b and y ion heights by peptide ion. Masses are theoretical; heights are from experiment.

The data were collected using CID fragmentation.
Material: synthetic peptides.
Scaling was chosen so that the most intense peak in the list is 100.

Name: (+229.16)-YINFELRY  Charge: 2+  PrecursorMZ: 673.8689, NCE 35
364.192	2	y5²⁺
393.234	14	b1
451.266	78	y3
506.318	10	b2
580.309	2	y4
583.332	53	b7²⁺
620.361	12	b3
727.377	3	y5
767.429	12	b4
841.420	10	y6
896.472	100	b5
954.504	14	y7
1009.556	12	b6

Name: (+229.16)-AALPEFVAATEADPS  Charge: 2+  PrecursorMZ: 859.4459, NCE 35
318.130	5	y3
372.244	8	b2
485.328	19	b3
518.209	8	y5
619.257	11	y6
690.294	8	y7
711.424	11	b5
761.331	14	y8
957.561	32	b7
1028.598	19	b8
1099.635	27	b9
1200.683	19	b10
1233.563	14	y12
1329.725	8	b11
1400.762	16	b12
1515.789	100	b13

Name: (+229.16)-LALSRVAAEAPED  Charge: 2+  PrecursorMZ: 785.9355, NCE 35
263.087	2	y2
343.254	14	b1
360.140	22	y3
414.291	11	b2
431.177	5	y4
470.811	6	b7²⁺
479.235	2	y9²⁺
506.329	6	b8²⁺
527.375	5	b3
560.220	1	y5
570.851	57	b9²⁺
579.293	3	y11²⁺
606.369	43	b10²⁺
614.407	5	b4
631.257	3	y6
654.896	19	b11²⁺
702.294	4	y7
719.417	100	b12²⁺
770.509	11	b5
801.362	2	y8
869.577	3	b6
940.614	8	b7
957.464	9	y9
1011.651	7	b8
1044.496	7	y10
1140.694	18	b9
1157.580	10	y11
1211.731	38	b10
1228.617	14	y12

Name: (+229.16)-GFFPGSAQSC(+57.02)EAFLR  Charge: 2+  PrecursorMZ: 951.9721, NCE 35
287.192	6	b1
434.260	31	b2
435.271	5	y3
441.711	1	y7²⁺
506.309	13	y4
581.328	53	b3
635.351	2	y5
678.381	2	b4
735.403	8	b5
822.435	8	b6
882.414	8	y7
893.472	9	b7
1010.472	6	y8
1021.530	10	b8
1081.510	7	y9
1108.562	4	b9
1168.542	5	y10
1225.563	10	y11
1268.593	2	b10
1322.616	100	y12
1397.636	12	b11
1468.673	6	b12
1469.684	22	y13
1615.741	5	b13
1616.753	8	y14
1728.825	9	b14

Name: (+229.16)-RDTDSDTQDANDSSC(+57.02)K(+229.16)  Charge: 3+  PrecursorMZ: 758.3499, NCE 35
251.153	6	b2²⁺
301.677	2	b3²⁺
359.190	23	b4²⁺
376.276	15	y1
402.706	8	b5²⁺
460.220	71	b6²⁺
470.224	2	y6²⁺
501.298	9	b2
505.742	2	y7²⁺
510.743	3	b7²⁺
536.306	20	y2
574.773	12	b8²⁺
602.346	3	b3
623.338	29	y3
627.285	3	y9²⁺
632.286	100	b9²⁺
667.805	25	b10²⁺
677.809	3	y10²⁺
710.370	71	y4
717.373	17	b4
724.826	29	b11²⁺
735.322	9	y11²⁺
778.838	2	y12²⁺
782.340	63	b12²⁺
825.397	25	y5
869.372	6	b14²⁺
919.432	11	b6
939.440	20	y6
944.389	2	y15²⁺
949.387	8	b15²⁺
1010.477	55	y7
1020.480	3	b7
1125.504	12	y8
1148.538	5	b8
1253.563	3	y9
1334.602	2	b10
1354.611	17	y10
1556.670	11	y12

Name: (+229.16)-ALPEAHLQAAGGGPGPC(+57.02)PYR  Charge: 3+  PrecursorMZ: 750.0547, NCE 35
301.207	5	b1
414.291	17	b2
423.700	7	y7²⁺
424.745	100	b6²⁺
435.235	13	y3
452.211	1	y8²⁺
480.721	2	y9²⁺
481.287	48	b7²⁺
511.344	1	b3
545.316	73	b8²⁺
580.835	63	b9²⁺
595.266	3	y4
616.353	41	b10²⁺
640.387	71	b4
644.299	2	y13²⁺
644.864	21	b11²⁺
673.375	18	b12²⁺
692.318	18	y5
700.841	7	y14²⁺
701.886	30	b13²⁺
711.424	70	b5
769.370	10	y15²⁺
778.923	12	b15²⁺
804.889	66	y16²⁺
827.449	2	b16²⁺
846.393	39	y7
848.483	27	b6
869.410	1	y17²⁺
903.414	21	y8
907.464	18	b17²⁺
917.936	3	y18²⁺
960.436	27	y9
961.567	21	b7
974.478	3	y19²⁺
1017.457	74	y10
1037.522	15	b19²⁺
1088.494	51	y11
1089.625	27	b8
1159.531	44	y12
1160.662	24	b9
1287.590	30	y13
1288.721	20	b11
1345.743	1	b12
1400.674	10	y14
1402.764	3	b13

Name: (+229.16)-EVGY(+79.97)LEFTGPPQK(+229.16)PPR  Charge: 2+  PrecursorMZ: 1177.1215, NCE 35
359.213	11	b1
369.224	20	y3
458.281	14	b2
515.303	10	b3
603.861	1	y9²⁺
677.396	4	y10²⁺
726.482	20	y4
741.917	2	y11²⁺
758.332	17	b4
798.459	1	y12²⁺
854.541	5	y5
871.416	17	b5
919.974	3	y13²⁺
948.485	19	y14²⁺
951.594	12	y6
993.013	5	b13²⁺
998.019	24	y15²⁺
1000.459	50	b6
1041.539	6	b14²⁺
1048.646	85	y7
1090.066	11	b15²⁺
1105.668	100	y8
1147.527	40	b7
1206.716	40	y9
1248.575	8	b8
1305.597	21	b9
1353.784	48	y10
1402.649	3	b10
1482.827	18	y11
1499.702	3	b11
1595.911	14	y12
1627.761	11	b12
1838.940	4	y13
1895.962	10	y14
1985.019	43	b13
1995.030	8	y15